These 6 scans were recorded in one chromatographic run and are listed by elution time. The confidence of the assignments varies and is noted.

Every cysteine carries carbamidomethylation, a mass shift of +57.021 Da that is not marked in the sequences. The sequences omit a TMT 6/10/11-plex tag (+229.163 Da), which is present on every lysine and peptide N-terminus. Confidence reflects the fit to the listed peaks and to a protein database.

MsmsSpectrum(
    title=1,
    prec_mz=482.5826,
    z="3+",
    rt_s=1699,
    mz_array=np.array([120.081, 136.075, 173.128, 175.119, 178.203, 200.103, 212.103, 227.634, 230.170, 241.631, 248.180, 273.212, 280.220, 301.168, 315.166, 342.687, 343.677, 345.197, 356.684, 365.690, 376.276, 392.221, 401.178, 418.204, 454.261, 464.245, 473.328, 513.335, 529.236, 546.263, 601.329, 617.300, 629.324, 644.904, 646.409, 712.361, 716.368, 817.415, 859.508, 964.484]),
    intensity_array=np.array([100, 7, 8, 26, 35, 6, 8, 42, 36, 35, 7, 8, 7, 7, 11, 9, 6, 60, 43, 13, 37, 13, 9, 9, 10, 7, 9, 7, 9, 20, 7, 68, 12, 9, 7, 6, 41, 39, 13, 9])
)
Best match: N(deam)HFTVAQNER
How sure: 99%
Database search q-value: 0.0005
Species: Mus musculus
Peak identities: 175.119 is y1, 418.204 is y3, 546.263 is y4, 617.300 is y5, 716.368 is y6, 817.415 is y7, 964.484 is y8, 345.197 is b1, 241.631 is b2^2+, 629.324 is b3, 315.166 is b3^2+, 365.690 is b4^2+, 401.178 is y3-NH3, 529.236 is y4-NH3, 464.245 is b2-H2O, 712.361 is b4-H2O, 356.684 is b4-H2O^2+, 454.261 is a2, 601.329 is a3, 200.103 is int AQ, 120.081 is immonium F, 230.170 is cleaved tag

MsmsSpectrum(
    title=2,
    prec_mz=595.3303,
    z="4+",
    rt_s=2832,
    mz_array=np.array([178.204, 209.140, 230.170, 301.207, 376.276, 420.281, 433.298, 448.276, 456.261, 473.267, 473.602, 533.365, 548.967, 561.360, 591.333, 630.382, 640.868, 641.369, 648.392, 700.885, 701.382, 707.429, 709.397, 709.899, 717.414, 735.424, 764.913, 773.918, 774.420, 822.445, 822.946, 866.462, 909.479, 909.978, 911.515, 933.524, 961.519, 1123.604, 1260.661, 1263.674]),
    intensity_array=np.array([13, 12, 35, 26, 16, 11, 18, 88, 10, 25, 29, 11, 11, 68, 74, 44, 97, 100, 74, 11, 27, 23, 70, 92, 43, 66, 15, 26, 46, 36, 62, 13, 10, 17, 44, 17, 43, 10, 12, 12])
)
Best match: AFLSSPEHVNRPIN(-nh3)GNGK
How sure: 35%
Not ruled out: AFLSSPEHVNRPINGN(-nh3)GK (prob. 35%)
Peak identities (first sequence): 376.276 is y1, 433.298 is y2, 701.382 is y5, 911.515 is y7, 456.261 is y7^2+, 591.333 is y9^2+, 640.868 is y10^2+, 709.397 is y11^2+, 473.267 is y11^3+, 773.918 is y12^2+, 822.445 is y13^2+, 909.479 is y15^2+, 301.207 is b1, 448.276 is b2, 561.360 is b3, 648.392 is b4, 735.424 is b5, 961.519 is b7, 700.885 is y11-NH3^2+, 764.913 is y12-H2O^2+, 630.382 is b4-H2O, 717.414 is b5-H2O, 774.420 is b12-NH3^2+, 420.281 is a2, 533.365 is a3, 707.429 is a5, 933.524 is a7, 230.170 is cleaved tag, 473.602 is y11^3+ 13C, 641.369 is y10^2+ 13C, 709.899 is y11^2+ 13C, 822.946 is y13^2+ 13C, 909.978 is y15^2+ 13C

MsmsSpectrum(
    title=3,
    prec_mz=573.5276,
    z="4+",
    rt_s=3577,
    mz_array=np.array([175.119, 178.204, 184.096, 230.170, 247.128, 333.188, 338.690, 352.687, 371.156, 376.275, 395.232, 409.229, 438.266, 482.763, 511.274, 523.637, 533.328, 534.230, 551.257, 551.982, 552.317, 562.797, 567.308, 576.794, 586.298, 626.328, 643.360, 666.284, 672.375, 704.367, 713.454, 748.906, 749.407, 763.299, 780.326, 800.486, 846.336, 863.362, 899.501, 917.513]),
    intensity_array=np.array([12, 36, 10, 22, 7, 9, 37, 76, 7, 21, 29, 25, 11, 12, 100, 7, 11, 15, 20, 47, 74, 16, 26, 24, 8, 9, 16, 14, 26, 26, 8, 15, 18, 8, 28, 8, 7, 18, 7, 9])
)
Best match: AHEHIFGMVLM(ox)NDW(diox)SAR
How sure: 90%
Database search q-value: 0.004
Species: Mus musculus
Peak identities: 175.119 is y1, 333.188 is y3, 551.257 is y4, 666.284 is y5, 780.326 is y6, 438.266 is b2, 567.308 is b3, 704.367 is b4, 352.687 is b4^2+, 409.229 is b5^2+, 482.763 is b6^2+, 511.274 is b7^2+, 576.794 is b8^2+, 626.328 is b9^2+, 534.230 is y4-NH3, 763.299 is y6-NH3, 863.362 is y7-CH4SO, 230.170 is cleaved tag

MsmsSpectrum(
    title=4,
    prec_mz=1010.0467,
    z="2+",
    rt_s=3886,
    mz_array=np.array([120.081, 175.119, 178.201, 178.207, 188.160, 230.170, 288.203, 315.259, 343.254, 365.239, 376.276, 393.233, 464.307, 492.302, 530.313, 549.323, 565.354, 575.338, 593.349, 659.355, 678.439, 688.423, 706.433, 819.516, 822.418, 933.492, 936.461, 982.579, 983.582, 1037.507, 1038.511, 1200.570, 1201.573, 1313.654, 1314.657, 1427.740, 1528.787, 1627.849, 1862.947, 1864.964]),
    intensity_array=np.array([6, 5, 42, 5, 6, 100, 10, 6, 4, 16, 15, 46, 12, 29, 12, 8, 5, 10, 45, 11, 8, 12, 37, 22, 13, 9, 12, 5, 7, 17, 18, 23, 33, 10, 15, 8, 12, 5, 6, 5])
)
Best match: YVTLIYTNYEN(-nh3)GK
How sure: 75%
Peak identities: 376.276 is y1, 530.313 is y3, 659.355 is y4, 822.418 is y5, 936.461 is y6, 1037.507 is y7, 1200.570 is y8, 1313.654 is y9, 393.233 is b1, 492.302 is b2, 593.349 is b3, 706.433 is b4, 819.516 is b5, 982.579 is b6, 575.338 is b3-H2O, 688.423 is b4-H2O, 365.239 is a1, 464.307 is a2, 565.354 is a3, 678.439 is a4, 230.170 is cleaved tag, 1038.511 is y7 13C, 1201.573 is y8 13C, 1314.657 is y9 13C

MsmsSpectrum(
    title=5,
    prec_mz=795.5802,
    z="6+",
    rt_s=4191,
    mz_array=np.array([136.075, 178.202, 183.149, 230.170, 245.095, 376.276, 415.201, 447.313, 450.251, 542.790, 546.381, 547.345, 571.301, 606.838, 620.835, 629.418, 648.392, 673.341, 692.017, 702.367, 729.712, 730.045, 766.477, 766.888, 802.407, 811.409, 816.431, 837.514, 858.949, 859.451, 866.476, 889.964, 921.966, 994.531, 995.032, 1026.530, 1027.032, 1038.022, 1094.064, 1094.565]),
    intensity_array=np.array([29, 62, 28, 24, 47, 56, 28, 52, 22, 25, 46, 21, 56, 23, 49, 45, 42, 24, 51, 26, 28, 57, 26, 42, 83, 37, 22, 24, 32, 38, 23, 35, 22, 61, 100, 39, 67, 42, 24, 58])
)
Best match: AFVTHGGANGLYEAIHHGIPMIGIPLFSEQHDN(deam)IAHM(ox)VAK
How sure: 35%
Not ruled out: AFVTHGGANGLYEAIHHGIPMIGIPLFSEQ(deam)HDNIAHM(ox)VAK (prob. 15%)
Peak identities (first sequence): 376.276 is y1, 447.313 is y2, 546.381 is y3, 547.345 is b3, 648.392 is b4, 450.251 is b7^2+, 542.790 is b9^2+, 571.301 is b10^2+, 629.418 is y4-CH4SO, 766.477 is y5-CH4SO, 837.514 is y6-CH4SO, 136.075 is immonium Y, 230.170 is cleaved tag

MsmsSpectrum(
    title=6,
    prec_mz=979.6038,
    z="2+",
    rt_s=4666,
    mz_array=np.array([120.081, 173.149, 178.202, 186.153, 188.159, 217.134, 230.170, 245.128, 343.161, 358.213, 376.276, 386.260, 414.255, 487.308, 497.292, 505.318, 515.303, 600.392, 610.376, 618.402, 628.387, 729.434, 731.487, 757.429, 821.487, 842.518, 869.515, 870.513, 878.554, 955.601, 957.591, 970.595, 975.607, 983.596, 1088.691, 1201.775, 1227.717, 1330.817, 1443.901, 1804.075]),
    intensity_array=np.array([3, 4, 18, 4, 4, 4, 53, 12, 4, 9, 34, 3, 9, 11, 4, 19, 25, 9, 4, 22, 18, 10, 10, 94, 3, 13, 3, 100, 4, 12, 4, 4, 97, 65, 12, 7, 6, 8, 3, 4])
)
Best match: PSTIELIPFIIEK
How sure: 99%
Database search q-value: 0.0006
Species: Mus musculus
Peak identities: 376.276 is y1, 505.318 is y2, 618.402 is y3, 731.487 is y4, 878.554 is y5, 975.607 is y6, 1088.691 is y7, 1201.775 is y8, 1330.817 is y9, 1443.901 is y10, 414.255 is b2, 515.303 is b3, 628.387 is b4, 757.429 is b5, 870.513 is b6, 983.596 is b7, 1227.717 is b9, 600.392 is y3-H2O, 957.591 is y6-H2O, 497.292 is b3-H2O, 610.376 is b4-H2O, 386.260 is a2, 487.308 is a3, 729.434 is a5, 842.518 is a6, 955.601 is a7, 970.595 is p-H2O^2+, 217.134 is int PF-CO, 245.128 is int PF, 358.213 is int IPF, 120.081 is immonium F, 230.170 is cleaved tag

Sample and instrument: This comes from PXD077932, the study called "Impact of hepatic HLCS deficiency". Organism of origin: Mus musculus. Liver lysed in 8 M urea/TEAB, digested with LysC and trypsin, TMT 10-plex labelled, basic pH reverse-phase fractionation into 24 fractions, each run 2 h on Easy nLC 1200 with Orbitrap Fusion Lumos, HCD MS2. Experimental condition: run type: fraction series; material: liver; genotype: Hlcs floxed; time: 24 h fasted; tmt mix: eGFP-injected control and iCre-injected Hlcs liver knockout; fraction: 11. Digestion: trypsin. Setup: Orbitrap Fusion Lumos, HCD.